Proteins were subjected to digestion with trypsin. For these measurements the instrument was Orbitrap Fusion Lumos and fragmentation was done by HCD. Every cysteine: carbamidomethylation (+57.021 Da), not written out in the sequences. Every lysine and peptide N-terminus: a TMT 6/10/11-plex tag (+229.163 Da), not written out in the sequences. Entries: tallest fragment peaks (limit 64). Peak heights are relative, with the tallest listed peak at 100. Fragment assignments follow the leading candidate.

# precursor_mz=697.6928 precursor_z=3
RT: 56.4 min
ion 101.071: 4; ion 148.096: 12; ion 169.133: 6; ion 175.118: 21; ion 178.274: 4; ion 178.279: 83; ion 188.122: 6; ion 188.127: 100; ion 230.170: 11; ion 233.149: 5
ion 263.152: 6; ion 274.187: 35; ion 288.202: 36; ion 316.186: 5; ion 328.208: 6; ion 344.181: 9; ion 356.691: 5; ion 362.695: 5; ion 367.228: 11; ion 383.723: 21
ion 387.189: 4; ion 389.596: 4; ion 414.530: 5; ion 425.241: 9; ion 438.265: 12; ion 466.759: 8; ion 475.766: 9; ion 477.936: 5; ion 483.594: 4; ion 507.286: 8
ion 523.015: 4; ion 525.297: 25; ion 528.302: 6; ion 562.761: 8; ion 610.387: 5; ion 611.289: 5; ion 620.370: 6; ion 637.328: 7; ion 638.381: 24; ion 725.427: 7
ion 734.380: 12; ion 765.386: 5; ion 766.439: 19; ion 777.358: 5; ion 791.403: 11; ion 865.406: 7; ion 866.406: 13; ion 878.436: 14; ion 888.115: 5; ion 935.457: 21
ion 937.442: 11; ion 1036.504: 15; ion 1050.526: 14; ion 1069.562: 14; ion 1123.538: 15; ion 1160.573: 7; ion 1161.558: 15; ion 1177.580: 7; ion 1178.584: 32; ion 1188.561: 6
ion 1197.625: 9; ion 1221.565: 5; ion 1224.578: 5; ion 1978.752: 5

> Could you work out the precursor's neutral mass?
2090.057 Da, which is the difference m/z − 1.00728 multiplied by 3.

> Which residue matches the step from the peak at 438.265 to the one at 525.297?
Here the gap is 87.032, a match for serine (S) with its residue mass of 87.032.

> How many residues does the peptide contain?
Peptide length = 18 residues.

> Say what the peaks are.
  175.118 y1
  274.187 y2
  637.328 y5
  734.380 y6
  791.403 y7
  878.436 y8
  935.457 y9
  1036.504 y10
  1123.538 y11
  1224.578 y12
  367.228 b1
  438.265 b2
  525.297 b3
  263.152 b3^2
  638.381 b4
  766.439 b5
  383.723 b5^2
  507.286 b3-18
  620.370 b4-18
  425.241 b6-18^2
  475.766 b7-18^2
  610.387 a4
  101.071 imm Q
  230.170 whole tag

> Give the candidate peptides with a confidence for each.
HASLQTTSTGSGPFTDVR
Match probability: 99%
Alternative assignments: none close

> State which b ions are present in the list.
b1, b2, b3, b4 and b5.

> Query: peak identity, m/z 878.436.
The peak at m/z 878.436 is assigned to y8, which represents the last 8 residues (SGPFTDVR), charge 1+.

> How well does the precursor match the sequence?
m/z (calc) = 697.6938; error = -1.4 ppm.